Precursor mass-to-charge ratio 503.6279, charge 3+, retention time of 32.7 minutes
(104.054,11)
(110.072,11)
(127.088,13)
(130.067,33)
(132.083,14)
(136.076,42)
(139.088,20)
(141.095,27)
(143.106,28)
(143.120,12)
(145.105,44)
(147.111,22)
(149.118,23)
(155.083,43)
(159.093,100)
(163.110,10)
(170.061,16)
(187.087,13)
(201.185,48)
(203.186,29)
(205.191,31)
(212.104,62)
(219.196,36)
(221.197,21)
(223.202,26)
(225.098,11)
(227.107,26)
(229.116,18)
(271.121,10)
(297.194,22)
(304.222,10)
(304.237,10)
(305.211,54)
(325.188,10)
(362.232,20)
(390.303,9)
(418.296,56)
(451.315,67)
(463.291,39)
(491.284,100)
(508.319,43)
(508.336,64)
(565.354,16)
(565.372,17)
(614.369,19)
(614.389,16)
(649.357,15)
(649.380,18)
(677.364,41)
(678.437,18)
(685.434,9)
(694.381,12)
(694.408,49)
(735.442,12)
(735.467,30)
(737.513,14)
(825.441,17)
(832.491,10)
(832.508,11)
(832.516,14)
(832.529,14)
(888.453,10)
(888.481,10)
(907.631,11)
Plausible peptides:
1. [iTRAQ8plex]-WWPGGLGK[iTRAQ8plex] | 99%
Mods: an iTRAQ 8-plex tag on the N-terminus and an iTRAQ 8-plex tag on K8
Calculated monoisotopic mass: 1507.8761 Da
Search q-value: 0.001
Protein match: Acyl-coenzyme A oxidase (ACOX1, A0ABI8AGI4)
Taxon: Felis catus
Observed mass: 1507.862 Da
Residues whose order the peaks leave open: none
Peak labels:
(104.054,11) unknown
(110.072,11) unknown
(127.088,13) unknown
(130.067,33) unknown
(132.083,14) unknown
(136.076,42) unknown
(139.088,20) unknown
(141.095,27) unknown
(143.106,28) unknown
(143.120,12) unknown
(145.105,44) unknown
(147.111,22) unknown
(149.118,23) unknown
(155.083,43) unknown
(159.093,100) W immonium
(163.110,10) unknown
(170.061,16) unknown
(187.087,13) unknown
(201.185,48) unknown
(203.186,29) unknown
(205.191,31) unknown
(212.104,62) unknown
(219.196,36) unknown
(221.197,21) unknown
(223.202,26) unknown
(225.098,11) unknown
(227.107,26) unknown
(229.116,18) unknown
(271.121,10) unknown
(297.194,22) unknown
(304.222,10) unknown
(304.237,10) unknown
(305.211,54) cleaved tag
(325.188,10) unknown
(362.232,20) unknown
(390.303,9) unknown
(418.296,56) unknown
(451.315,67) y1
(463.291,39) a1
(491.284,100) b1
(508.319,43) unknown
(508.336,64) y2
(565.354,16) unknown
(565.372,17) unknown
(614.369,19) unknown
(614.389,16) unknown
(649.357,15) unknown
(649.380,18) a2
(677.364,41) b2
(678.437,18) y4
(685.434,9) unknown
(694.381,12) unknown
(694.408,49) unknown
(735.442,12) unknown
(735.467,30) y5
(737.513,14) unknown
(825.441,17) unknown
(832.491,10) unknown
(832.508,11) unknown
(832.516,14) y6
(832.529,14) unknown
(888.453,10) unknown
(888.481,10) b5
(907.631,11) unknown

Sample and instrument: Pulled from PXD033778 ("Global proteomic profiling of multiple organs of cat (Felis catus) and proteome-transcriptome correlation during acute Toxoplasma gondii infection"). The biological source of the sample is Felis catus. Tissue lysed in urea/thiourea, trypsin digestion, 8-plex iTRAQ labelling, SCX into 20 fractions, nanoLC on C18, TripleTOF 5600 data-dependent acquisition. The enzyme used for digestion was trypsin. The measurements were made on TripleTOF 5600.